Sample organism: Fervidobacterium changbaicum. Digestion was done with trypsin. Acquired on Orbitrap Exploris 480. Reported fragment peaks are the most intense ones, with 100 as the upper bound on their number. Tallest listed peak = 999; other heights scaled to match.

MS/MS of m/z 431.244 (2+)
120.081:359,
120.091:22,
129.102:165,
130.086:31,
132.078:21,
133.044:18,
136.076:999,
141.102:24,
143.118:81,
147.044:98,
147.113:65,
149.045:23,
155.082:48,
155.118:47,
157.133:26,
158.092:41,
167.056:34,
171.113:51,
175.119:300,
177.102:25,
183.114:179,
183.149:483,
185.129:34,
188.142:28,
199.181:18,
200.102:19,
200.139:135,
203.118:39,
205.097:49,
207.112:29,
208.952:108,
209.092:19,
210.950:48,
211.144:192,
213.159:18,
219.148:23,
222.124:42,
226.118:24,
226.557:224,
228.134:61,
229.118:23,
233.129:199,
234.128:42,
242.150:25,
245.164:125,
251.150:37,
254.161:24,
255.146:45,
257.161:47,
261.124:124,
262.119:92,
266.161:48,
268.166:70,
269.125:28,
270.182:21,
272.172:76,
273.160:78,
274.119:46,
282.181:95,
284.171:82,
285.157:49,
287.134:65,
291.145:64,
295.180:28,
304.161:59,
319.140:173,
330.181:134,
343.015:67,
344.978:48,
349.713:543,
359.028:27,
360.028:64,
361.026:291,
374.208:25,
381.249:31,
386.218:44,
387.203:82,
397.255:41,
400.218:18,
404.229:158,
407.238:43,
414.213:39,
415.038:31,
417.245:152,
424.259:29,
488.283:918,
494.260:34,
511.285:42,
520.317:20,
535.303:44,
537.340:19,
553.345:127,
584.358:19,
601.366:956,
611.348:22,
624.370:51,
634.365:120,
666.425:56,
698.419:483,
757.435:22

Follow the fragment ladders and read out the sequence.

From precursor m/z 431.244 and charge 2+, the neutral mass comes to 860.473 Da.

y ladder as read from the C-terminus, with water plus a proton (19.018) as the base:
y1 175.119: +156.101 = R
y2 304.161: +129.042 = E
y3 417.245: +113.084 = L/I
y4 488.283: +71.038 = A
y5 601.366: +113.083 = L/I
y6 698.419: +97.053 = P
Last y -> MH+ (whole peptide): 163.06 = Y

b fragments, read from the N-terminus, starting with one proton (1.007):
b2 261.124: +260.117 = a gap that fits L/I + M(+15.99), or P + Y (order open)
b3 374.208: +113.084 = L/I

The matched peptide is YPLAIER, calculated mass 860.476 Da. The masses do not tell L from I, so that choice is not read from the ladders.

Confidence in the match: almost certain, 99%
Interpreted peaks: imm(Y) (136.08), internal LA-CO (157.13), y1-NH3 (158.09), y1 (175.12), internal PL-CO (183.15), internal LA (185.13), internal PL (211.14), a2 (233.13), b2 (261.12), internal PLA (282.18), y2-NH3 (287.13), y2 (304.16), y6++ (349.71), b3 (374.21), y3-NH3 (400.22), y3 (417.25), y4 (488.28), y5 (601.37), y6 (698.42)